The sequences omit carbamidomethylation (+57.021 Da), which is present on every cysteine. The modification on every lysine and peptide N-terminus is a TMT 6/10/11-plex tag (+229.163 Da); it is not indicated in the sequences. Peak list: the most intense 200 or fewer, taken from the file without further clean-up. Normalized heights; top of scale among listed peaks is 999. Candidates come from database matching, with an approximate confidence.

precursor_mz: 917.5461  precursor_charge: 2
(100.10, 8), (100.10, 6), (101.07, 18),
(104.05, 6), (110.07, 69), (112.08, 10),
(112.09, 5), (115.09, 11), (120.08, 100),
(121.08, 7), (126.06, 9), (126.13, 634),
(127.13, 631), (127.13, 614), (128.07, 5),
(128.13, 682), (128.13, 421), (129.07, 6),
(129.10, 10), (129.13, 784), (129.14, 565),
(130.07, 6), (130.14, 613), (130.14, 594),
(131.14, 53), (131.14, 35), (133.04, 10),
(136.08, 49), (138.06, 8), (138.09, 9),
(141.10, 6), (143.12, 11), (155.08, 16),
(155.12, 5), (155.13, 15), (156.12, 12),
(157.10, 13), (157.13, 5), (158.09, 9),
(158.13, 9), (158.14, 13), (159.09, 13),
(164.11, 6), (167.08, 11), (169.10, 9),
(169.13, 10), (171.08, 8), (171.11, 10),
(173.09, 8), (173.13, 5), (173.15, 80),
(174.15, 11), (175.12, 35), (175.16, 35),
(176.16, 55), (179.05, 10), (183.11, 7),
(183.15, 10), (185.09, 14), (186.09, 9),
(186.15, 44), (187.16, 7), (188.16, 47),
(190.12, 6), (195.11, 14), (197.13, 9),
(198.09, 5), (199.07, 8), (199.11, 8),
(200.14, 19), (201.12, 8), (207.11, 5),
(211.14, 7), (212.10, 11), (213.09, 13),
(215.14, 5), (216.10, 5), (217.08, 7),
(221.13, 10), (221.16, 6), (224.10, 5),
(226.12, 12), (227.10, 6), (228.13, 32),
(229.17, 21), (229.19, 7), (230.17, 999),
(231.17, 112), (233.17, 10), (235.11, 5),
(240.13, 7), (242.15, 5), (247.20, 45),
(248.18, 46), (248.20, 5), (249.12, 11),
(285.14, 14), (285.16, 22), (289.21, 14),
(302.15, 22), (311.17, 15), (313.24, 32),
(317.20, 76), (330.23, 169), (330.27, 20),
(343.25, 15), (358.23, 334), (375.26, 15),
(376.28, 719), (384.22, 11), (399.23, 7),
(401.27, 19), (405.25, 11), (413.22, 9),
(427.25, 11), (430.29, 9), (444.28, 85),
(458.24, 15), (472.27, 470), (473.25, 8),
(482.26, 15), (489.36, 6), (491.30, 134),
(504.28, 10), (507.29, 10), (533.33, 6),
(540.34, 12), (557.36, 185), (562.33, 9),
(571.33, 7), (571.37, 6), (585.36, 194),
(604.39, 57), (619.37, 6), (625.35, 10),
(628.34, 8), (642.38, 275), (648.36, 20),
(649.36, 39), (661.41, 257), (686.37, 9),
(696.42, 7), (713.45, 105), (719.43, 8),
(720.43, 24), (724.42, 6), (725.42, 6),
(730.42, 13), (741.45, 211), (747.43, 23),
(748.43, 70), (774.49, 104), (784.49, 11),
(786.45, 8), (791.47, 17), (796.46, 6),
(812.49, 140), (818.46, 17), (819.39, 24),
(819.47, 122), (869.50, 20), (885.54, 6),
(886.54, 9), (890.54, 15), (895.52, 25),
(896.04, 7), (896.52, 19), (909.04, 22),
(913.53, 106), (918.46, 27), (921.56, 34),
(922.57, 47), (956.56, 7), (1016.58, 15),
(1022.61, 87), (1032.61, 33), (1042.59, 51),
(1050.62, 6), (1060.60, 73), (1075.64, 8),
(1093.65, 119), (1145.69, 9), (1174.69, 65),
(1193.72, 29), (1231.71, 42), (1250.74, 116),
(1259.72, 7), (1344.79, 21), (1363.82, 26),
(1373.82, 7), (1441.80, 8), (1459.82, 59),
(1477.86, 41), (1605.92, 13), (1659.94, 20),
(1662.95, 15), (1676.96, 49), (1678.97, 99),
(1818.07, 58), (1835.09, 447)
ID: QNIGVATFIGLDK [secure, 99%]
Mass error: +0.6 ppm | Bond coverage: 12 of 12 | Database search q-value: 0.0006 | Measured neutral mass: 1833.078 Da
Identified fragments:
230.17	intact tag
129.13	reporter
376.28	y1+
128.13	reporter
126.13	reporter
127.13	reporter
127.13	reporter
130.14	reporter
130.14	reporter
129.14	reporter
472.27	b2+
128.13	reporter
358.23	b1+
642.38	b4+
661.41	y4+
741.45	b5+
585.36	b3+
557.36	a3+
330.23	a1+
812.49	b6+
491.30	y2+
1093.65	y8+
231.17	intact tag M+1
913.53	b7+
713.45	a5+
774.49	y5+
120.08	imm. F
1022.61	y7+
444.28	a2+
1060.60	b8+
604.39	y3+
131.14	reporter
1042.59	b8-H2O+
131.14	reporter
921.56	y6+
1032.61	a8+
228.13	internal NI
895.52	b7-H2O+
285.16	internal NIG
896.52	b7-H2O+ M+1
200.14	internal NI-CO
101.07	imm. Q
155.08	internal AT-H2O
730.42	y12-NH3++
157.10	internal GV
784.49	a6+
143.12	internal IG-CO
249.12	internal TF
384.22	internal NIGV
171.11	internal IG
221.13	internal TF-CO
129.10	internal GV-CO
625.35	b4-NH3+
173.09	internal AT
1075.64	y8-H2O+
1441.80	b12-NH3+
399.23	internal IGLD
121.08	imm. F M+1
885.54	a7+
724.42	b5-NH3+

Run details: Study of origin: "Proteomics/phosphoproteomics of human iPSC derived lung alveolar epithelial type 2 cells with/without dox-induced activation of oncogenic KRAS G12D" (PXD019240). Derived from Homo sapiens. Experimental condition: strain: iPSC line with NKX2-1 GFP and SFTPC tdTomato reporters; material: iPSC-derived alveolar epithelial type 2 cells; genotype: doxycycline-inducible KRAS G12D in AAVS1; extract: whole proteome; tmt mix: doxycycline vs vehicle. Proteins were digested with trypsin. Spectrometer: Q Exactive HF-X. The software merged each recognised isotope cluster into one peak at charge 1.